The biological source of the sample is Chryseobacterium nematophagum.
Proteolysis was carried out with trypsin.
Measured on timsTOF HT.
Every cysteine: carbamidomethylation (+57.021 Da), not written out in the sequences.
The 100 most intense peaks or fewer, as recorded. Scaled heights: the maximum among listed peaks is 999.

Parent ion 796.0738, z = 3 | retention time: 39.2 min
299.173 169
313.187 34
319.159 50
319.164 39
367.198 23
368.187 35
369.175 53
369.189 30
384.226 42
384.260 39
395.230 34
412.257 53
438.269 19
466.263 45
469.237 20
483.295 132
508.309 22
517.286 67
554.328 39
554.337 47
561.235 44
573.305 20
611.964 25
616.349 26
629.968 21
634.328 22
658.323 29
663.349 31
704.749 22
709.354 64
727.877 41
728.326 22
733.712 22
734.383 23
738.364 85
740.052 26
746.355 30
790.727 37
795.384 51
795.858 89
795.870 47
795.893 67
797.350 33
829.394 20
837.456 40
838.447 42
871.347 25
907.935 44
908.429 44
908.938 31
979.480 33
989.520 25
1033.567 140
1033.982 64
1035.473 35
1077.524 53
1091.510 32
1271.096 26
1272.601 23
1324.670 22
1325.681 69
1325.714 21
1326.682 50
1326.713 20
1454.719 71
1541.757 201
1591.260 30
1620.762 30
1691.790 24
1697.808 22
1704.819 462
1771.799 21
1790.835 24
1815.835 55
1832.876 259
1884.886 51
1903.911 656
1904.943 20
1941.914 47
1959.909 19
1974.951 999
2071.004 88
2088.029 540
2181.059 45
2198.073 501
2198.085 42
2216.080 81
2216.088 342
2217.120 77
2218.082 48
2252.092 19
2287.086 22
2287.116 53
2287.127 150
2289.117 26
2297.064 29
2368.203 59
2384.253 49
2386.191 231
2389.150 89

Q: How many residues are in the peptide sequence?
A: Peptide length = 22 residues.

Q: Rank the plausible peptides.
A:
1) VAQLAAQYSEYEPVKGSFVN(+0.98)GK (95%)

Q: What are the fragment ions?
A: 319.159 = y3 +N(+0.98)GK; 709.354 = y7; 837.456 = y8 +K; 1033.567 = y10 +PV; 517.286 = y10++; 1325.681 = y12 +YE; 663.349 = y12++; 1454.719 = y13 +E; 1541.757 = y14 +S; 1704.819 = y15 +Y; 1832.876 = y16 +Q; 1903.911 = y17 +A; 1974.951 = y18 +A; 2088.029 = y19 +L; 2216.088 = y20 +Q; 2287.127 = y21 +A; 299.173 = b3 +VAQ; 412.257 = b4 +L; 483.295 = b5 +A; 554.328 = b6 +A; 634.328 = y6-H2O; 573.305 = y11-NH3++; 1815.835 = y16-NH3; 907.935 = y16-H2O++; 979.480 = y18-NH3++; 2071.004 = y19-NH3; 2198.073 = y20-H2O; 395.230 = b4-NH3; 466.263 = b5-NH3; 384.260 = a4; 2386.191 = precursor; 313.187 = internal-AQL; 384.226 = internal-AQLA; 616.349 = internal-PVKGSF; 908.429 = y16-H2O++ isotope; 908.938 = y16-H2O++ 2nd isotope; 1326.682 = y12 isotope

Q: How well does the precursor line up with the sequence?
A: The error is +6.0 ppm relative to the theoretical m/z of 796.0690.